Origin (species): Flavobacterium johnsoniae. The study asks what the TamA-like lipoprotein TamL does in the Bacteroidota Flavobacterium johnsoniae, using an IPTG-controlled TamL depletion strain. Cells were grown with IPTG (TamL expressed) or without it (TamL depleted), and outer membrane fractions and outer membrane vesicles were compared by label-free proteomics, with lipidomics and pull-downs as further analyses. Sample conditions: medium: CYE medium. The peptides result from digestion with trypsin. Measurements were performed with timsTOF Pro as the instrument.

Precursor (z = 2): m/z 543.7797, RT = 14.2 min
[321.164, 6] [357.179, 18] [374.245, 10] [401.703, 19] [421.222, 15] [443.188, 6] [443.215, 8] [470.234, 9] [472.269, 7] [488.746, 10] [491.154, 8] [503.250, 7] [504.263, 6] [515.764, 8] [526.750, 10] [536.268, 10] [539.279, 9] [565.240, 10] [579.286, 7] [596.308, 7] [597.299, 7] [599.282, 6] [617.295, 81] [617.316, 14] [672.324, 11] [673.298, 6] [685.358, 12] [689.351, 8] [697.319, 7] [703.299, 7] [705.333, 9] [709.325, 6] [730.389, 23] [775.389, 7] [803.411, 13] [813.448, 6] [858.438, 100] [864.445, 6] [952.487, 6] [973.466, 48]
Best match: IDQLNEAQR
Confidence: 99%
Not ruled out: nothing close
Mods: none
Molecular formula: C44H75N15O17
Intensity explained: 51%
Cleavages seen: 5 of 8
Neutral mass: 1085.545 Da
Order taken from the database: E6-R9
Fragment annotation:
[321.164, 6] [unassigned] [357.179, 18] [b3] [374.245, 10] [unassigned] [401.703, 19] [unassigned] [421.222, 15] [unassigned] [443.188, 6] [internal NEAQ] [443.215, 8] [unassigned] [470.234, 9] [unassigned] [472.269, 7] [unassigned] [488.746, 10] [unassigned] [491.154, 8] [unassigned] [503.250, 7] [y4] [504.263, 6] [unassigned] [515.764, 8] [unassigned] [526.750, 10] [unassigned] [536.268, 10] [unassigned] [539.279, 9] [unassigned] [565.240, 10] [unassigned] [579.286, 7] [unassigned] [596.308, 7] [unassigned] [597.299, 7] [unassigned] [599.282, 6] [y5-H2O] [617.295, 81] [y5] [617.316, 14] [unassigned] [672.324, 11] [unassigned] [673.298, 6] [unassigned] [685.358, 12] [unassigned] [689.351, 8] [unassigned] [697.319, 7] [unassigned] [703.299, 7] [unassigned] [705.333, 9] [unassigned] [709.325, 6] [unassigned] [730.389, 23] [y6] [775.389, 7] [unassigned] [803.411, 13] [unassigned] [813.448, 6] [unassigned] [858.438, 100] [y7] [864.445, 6] [unassigned] [952.487, 6] [unassigned] [973.466, 48] [y8]